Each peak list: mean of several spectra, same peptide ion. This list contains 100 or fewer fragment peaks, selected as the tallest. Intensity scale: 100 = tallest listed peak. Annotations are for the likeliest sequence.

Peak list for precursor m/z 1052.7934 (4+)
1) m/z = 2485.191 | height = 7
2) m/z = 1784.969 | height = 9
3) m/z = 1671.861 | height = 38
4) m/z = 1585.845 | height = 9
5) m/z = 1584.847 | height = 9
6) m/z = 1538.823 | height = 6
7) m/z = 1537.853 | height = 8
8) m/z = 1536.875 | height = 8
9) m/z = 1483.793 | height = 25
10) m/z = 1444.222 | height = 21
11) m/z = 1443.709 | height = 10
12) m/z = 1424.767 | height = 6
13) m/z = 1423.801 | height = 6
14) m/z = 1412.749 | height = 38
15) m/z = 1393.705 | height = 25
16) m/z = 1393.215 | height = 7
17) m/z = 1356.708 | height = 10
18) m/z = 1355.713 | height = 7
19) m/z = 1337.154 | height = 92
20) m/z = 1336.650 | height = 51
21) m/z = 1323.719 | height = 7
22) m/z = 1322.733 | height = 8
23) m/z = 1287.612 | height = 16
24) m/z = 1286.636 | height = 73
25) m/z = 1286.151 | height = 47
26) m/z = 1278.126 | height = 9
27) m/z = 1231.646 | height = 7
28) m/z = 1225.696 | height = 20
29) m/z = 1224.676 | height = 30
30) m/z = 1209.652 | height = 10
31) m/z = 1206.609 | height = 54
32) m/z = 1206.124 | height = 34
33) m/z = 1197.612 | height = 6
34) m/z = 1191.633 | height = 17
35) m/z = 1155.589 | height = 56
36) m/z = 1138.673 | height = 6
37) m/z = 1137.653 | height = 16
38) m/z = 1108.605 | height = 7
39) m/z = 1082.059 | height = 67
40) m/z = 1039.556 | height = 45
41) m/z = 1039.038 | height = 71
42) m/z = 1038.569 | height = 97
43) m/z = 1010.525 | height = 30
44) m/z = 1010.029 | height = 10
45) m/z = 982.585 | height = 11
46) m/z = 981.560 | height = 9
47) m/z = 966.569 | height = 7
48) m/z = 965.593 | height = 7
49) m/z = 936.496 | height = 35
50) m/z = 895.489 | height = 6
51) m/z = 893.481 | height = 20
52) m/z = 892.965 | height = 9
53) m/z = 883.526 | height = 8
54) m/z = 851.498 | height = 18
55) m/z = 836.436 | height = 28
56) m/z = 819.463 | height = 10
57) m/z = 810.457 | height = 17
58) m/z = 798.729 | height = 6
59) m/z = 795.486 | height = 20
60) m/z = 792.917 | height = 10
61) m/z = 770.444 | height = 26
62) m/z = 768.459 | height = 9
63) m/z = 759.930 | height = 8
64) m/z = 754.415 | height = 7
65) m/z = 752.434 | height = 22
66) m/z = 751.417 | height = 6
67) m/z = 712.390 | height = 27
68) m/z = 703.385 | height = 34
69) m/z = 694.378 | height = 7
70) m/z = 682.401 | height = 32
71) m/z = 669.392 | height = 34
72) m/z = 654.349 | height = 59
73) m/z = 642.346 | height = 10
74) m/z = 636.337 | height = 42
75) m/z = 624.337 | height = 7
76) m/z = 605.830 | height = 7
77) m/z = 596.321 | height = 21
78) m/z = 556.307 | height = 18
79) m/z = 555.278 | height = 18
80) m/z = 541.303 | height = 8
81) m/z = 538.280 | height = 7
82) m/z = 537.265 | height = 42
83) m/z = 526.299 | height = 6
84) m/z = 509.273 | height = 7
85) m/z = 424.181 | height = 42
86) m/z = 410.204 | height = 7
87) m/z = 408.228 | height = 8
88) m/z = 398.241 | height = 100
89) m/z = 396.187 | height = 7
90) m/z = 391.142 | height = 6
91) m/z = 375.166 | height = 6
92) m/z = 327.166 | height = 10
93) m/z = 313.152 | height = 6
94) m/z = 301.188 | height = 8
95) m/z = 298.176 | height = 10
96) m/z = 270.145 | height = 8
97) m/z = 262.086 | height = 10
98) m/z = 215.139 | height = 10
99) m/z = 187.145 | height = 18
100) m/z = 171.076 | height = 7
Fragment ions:
ion	m/z
y4	398.241
y9	1038.569
y25^2 13C	1337.154
y24^2 13C	1286.636
y21^2	1082.059
b7	654.349
y22^2	1155.589
y23^2 13C	1206.609
y25^2	1336.650
y24^2	1286.151
y9 13C	1039.556
b5-H2O	424.181
b6-H2O	537.265
b7-H2O	636.337
y13	1412.749
y16	1671.861
y18^2	936.496
y23^2	1206.124
b14-H2O^2	703.385
y6	682.401
y11	1224.676
y16^2	836.436
b14^2	712.390
y14	1483.793
b12-H2O^2	596.321
y27^2 13C	1444.222
y11 13C	1225.696
y7	795.486
int. TL-CO	187.145
b6	555.278
b12-H2O	1191.633
b16-H2O^2	810.457
y10	1137.653
int. TC(+57.02)	262.086
y19^2	1010.029
int. PTQTLT	642.346
int. PTQ	327.166
b16^2	819.463
y12 13C	1356.708
y15^2	792.917
b12	1209.652
y27^2	1443.709
int. TL	215.139
y8	981.560
y15 13C	1585.845
y17^2	892.965
y17	1784.969
y15	1584.847
b15	1536.875
b15 13C	1537.853
y3	301.188
b13	1322.733
b15-H2O^2	759.930
int. PTQTL	541.303
y12	1355.713
y26^2	1393.215
y5-NH3	509.273
b13 13C	1323.719
b11	1108.605
y23-NH3^2	1197.612
int. SGPA	313.152
y5	526.299
b14	1423.801
int. LTC(+57.02)	375.166
y10 13C	1138.673
Ranking: {"ESGPALVKPTQTLTLTC(+57.02)TFSGFSLSTAGMSVGWIRQPPGK": "99%"}
PTMs: carbamidomethylation on C17; Molecular formula: C187H299N49O57S2; Theoretical neutral mass: 4207.1446 Da; Matched intensity: 78%

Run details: Method used for fragmentation: HCD.